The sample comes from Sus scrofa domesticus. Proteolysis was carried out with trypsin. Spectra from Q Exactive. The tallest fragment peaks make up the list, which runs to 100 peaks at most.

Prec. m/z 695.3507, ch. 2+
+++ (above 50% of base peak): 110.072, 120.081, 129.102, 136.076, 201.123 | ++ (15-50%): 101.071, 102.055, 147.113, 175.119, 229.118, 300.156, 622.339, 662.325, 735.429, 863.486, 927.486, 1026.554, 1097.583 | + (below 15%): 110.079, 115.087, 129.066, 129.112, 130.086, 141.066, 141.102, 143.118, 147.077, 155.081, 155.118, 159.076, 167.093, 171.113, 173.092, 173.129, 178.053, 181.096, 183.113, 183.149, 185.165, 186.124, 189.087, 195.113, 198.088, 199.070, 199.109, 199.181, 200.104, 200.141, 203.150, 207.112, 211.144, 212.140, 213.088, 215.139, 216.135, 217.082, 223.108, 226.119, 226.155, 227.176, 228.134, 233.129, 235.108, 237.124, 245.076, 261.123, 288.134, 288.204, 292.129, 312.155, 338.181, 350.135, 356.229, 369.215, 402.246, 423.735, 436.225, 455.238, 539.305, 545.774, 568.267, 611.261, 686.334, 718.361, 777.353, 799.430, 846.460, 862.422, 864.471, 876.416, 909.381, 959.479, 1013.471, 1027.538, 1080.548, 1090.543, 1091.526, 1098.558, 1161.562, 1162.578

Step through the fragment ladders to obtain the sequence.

Precursor at m/z 695.3507 and 2+, hence neutral mass 1388.687 Da.

Reading the y ions from the C-terminus, with water plus a proton (19.018) as the start:
y1 175.119: +156.101 = R
y2 288.204: +113.085 = L/I
y3 402.246: +114.042 = N
y4 539.305: +137.059 = H
y5 686.334: +147.029 = M(+15.99)
y6 799.430: +113.096 = L/I
y7 927.486: +128.056 = Q
y8 1090.543: +163.057 = Y
y9 1161.562: +71.019 = A
Delta (MH+ - last y): 228.13 = a gap that this step does not resolve

b series (read from the N-terminus; start 1.007, a proton):
b2 229.118: +228.111 = maybe D + L/I, or E + V, or M + P; order not shown
b3 300.156: +71.038 = A

Combined: [228.111]AYQLM(+15.99)HNLR. These steps give only the mass of each gap. Mass does not tell L from I, so L stands for either.

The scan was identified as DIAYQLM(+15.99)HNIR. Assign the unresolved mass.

228.111 = DI (calculated 228.111)
The whole peptide comes to 1388.687 Da, against 1388.687 measured.

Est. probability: 0.99
Identified fragments:
- 175.12: y1
- 288.20: y2
- 402.25: y3
- 539.31: y4
- 686.33: y5
- 799.43: y6
- 927.49: y7
- 1090.54: y8
- 545.77: y8^2
- 1161.56: y9
- 229.12: b2
- 300.16: b3
- 622.34: y5-CH4SO
- 735.43: y6-CH4SO
- 863.49: y7-CH4SO
- 1026.55: y8-CH4SO
- 1097.58: y9-CH4SO
- 201.12: a2
- 101.07: imm(Q)
- 110.07: imm(H)
- 129.11: imm(R)
- 136.08: imm(Y)